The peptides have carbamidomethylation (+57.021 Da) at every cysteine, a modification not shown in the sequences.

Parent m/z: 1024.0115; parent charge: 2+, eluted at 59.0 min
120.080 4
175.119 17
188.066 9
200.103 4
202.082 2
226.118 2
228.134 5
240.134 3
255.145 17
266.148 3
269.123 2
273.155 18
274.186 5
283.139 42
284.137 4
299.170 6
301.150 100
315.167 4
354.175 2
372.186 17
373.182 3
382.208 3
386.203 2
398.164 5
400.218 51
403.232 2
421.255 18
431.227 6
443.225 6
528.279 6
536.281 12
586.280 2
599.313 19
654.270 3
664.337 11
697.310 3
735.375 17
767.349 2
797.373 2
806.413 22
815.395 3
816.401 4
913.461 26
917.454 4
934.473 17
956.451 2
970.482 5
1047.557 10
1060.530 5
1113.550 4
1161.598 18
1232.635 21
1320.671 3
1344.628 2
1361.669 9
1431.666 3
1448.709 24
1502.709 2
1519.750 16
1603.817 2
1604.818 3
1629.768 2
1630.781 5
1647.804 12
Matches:
1) (+43.01)-GSLVQASEANLQAAQDFVR, 90%
Share of listed intensity explained: 77%
Bond coverage: 17 of 18
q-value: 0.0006
Precursor neutral mass: 2046.008 Da
Order not fixed by the main ion series: G1-S2
Peak labels:
immonium F	120.080
y1	175.119
b2	188.066
int. QA	200.103
int. VQ	228.134
a3	273.155
y2	274.186
b3-H2O	283.139
int. VQA	299.170
b3	301.150
b4-H2O	382.208
int. VQAS	386.203
b4	400.218
y3	421.255
b5	528.279
y4	536.281
b6	599.313
y5	664.337
y6	735.375
b8-H2O	797.373
y7	806.413
b8	815.395
y8	934.473
y9	1047.557
b11	1113.550
y10	1161.598
y11	1232.635
y12	1361.669
y13	1448.709
y14-NH3	1502.709
y14	1519.750
y15-NH3	1630.781
y15	1647.804

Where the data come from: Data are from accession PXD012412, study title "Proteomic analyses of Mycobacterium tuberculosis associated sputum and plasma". The study's record names Mycobacterium tuberculosis and Homo sapiens. Recorded for this sample: material: blood plasma; extract: FASP tryptic digest. The peptides come from proteins digested with trypsin. Instrument and fragmentation method: Q Exactive, HCD.